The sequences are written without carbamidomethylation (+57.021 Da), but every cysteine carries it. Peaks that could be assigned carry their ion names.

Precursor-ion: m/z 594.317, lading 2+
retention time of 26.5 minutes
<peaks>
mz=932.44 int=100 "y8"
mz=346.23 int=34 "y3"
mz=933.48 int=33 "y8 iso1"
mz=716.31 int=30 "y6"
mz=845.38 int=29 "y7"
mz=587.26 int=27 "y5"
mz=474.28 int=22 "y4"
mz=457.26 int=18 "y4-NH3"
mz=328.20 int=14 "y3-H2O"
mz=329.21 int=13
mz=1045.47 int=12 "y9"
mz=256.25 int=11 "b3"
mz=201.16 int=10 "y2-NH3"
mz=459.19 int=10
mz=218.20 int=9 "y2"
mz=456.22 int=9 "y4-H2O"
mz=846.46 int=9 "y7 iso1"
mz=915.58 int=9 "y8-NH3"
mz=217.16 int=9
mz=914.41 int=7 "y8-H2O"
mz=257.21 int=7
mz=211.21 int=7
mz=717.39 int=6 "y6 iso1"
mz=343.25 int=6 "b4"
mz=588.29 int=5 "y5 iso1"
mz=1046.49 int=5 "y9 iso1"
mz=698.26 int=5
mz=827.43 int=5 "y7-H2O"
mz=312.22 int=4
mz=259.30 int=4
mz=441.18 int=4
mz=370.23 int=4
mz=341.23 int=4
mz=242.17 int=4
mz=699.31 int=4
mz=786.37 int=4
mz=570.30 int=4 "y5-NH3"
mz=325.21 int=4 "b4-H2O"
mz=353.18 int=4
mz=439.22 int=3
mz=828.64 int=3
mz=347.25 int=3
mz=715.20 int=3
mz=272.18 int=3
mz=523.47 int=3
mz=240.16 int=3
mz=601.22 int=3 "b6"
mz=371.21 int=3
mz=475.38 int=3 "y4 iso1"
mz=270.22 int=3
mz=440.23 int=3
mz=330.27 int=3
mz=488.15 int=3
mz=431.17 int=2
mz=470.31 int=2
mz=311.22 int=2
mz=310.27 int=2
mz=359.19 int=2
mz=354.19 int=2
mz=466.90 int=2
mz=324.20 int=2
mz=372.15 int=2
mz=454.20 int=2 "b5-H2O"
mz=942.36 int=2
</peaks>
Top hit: AAISEEIQQAK (99%)
PTMs: none
Formula: C50H86N14O19
Theoretical neutral mass: 1186.6194 Da
Backbone bonds with an ion: 8 of 10
Protein match: 5-methyltetrahydropteroyltriglutamate--homocysteine methyltransferase (metE, P80877)
Protein positions: 369-379
Neutral mass: 1186.619 Da
Order not fixed by the main ion series: A10-K11

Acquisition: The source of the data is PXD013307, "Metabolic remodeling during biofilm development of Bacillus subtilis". Taxon: Bacillus subtilis subsp. subtilis NCIB 3610 = ATCC 6051 = DSM 10. Sample conditions: strain: NCIB 3610; material: pellicle biofilm cells; time: 28 h. Digestion was done with trypsin. Precursors were fragmented using HCD. The fragment scans are low resolution (about ±0.5 m/z).